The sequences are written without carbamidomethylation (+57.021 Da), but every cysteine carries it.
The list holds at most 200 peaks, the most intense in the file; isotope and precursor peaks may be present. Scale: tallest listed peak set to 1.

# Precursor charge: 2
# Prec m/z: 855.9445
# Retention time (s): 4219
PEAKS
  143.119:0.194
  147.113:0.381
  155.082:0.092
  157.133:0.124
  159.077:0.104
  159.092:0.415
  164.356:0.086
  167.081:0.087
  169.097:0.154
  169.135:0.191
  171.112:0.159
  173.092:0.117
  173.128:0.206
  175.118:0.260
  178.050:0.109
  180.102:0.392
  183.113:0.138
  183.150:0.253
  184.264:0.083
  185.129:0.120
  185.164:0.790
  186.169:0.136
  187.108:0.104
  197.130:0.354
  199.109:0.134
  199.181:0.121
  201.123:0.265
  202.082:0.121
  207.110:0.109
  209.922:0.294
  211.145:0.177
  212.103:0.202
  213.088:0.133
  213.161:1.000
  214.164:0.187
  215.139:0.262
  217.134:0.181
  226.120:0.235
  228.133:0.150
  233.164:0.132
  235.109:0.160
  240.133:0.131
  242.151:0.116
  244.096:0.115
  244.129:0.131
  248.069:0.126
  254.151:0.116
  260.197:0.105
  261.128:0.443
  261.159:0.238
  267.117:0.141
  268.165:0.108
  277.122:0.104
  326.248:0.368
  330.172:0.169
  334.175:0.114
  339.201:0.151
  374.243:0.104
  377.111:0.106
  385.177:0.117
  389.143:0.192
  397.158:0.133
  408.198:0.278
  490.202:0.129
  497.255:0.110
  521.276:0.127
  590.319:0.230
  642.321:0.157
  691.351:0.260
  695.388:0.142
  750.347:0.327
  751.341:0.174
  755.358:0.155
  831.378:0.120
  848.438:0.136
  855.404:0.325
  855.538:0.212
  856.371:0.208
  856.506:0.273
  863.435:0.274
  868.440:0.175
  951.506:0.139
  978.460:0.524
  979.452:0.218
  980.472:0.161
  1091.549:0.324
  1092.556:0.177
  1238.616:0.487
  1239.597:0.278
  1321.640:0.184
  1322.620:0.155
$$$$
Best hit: VLLM[Oxidation]FLDICSELNK, very high, 99%
Mods: oxidation on M4
Precursor mass error: +0.7 ppm
Cleavages seen: 11 of 13
Protein match: Sperm acrosome-associated protein 9 (SPACA9, Q96E40)
Protein's organism: Homo sapiens
Measured neutral mass: 1709.874 Da
Stretches of unproven order: V1-L2, S10-E11
Labelled peaks:
y1+ 147.11
y2+ 261.16
y3+ 374.24
y5+ 590.32
y6+ 750.35
y7+ 863.44
y8+ 978.46
y9+ 1091.55
y10+ 1238.62
b2+ 213.16
b3+ 326.25
y2-NH3+ 244.13
a2+ 185.16
internal LM[Oxidation]F 408.20
internal ICSE 490.20
a2+ isotope 186.17
b2+ isotope 214.16
y9+ isotope 1092.56

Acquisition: Source organism: Homo sapiens. The study compares the proteome of whole ejaculate with the proteomes of seminal plasma and spermatozoa separated from the same ejaculate. The aim is to judge whether ejaculate can serve as a simple specimen for protein markers of male fertility. Semen came from three healthy normozoospermic fertile donors; each fraction was measured by label-free shotgun proteomics with technical replicate injections. Sample conditions: material: whole ejaculate; clinical group: healthy normozoospermic fertile. Protease for the digest: trypsin. Instrument of acquisition: Q Exactive HF.